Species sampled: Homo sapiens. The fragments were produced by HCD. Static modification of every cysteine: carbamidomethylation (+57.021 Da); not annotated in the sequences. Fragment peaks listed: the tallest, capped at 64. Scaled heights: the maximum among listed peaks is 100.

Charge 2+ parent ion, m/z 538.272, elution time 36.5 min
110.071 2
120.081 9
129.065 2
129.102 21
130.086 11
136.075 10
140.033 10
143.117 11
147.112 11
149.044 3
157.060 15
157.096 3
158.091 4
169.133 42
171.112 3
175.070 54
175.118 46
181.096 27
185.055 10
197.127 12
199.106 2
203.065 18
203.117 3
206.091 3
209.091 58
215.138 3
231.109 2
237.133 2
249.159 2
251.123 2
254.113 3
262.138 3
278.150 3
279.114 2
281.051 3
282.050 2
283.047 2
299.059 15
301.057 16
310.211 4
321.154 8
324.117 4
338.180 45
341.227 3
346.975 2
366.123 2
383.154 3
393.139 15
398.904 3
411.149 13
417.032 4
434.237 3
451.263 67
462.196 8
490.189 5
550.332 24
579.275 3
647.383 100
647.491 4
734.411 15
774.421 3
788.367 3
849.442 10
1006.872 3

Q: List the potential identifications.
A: EPDSPVLYR
Probability correct: 0.99
Other contenders: none close

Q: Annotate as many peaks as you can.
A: [(647.383, "y5"), (451.263, "y3"), (209.091, "b2-18"), (175.070, "int. DS-28"), (175.118, "y1"), (338.180, "y2"), (169.133, "int. PV-28"), (550.332, "y4"), (203.065, "int. DS"), (734.411, "y6"), (411.149, "b4-18"), (197.127, "int. PV"), (136.075, "Imm-Y"), (849.442, "y7"), (185.055, "int. DS-18"), (321.154, "y2-17"), (324.117, "b3-18"), (158.091, "y1-17"), (310.211, "int. PVL"), (434.237, "y3-17"), (199.106, "a2")]

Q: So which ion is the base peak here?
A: mz=647.383; ion=y5; description=the last 5 residues (PVLYR), charge 1+

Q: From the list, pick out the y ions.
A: y1, y2, y3, y4, y5, y6 and y7.

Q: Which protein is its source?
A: Ras association domain-containing protein 6 (RASSF6, Q6ZTQ3), residues 176 to 184.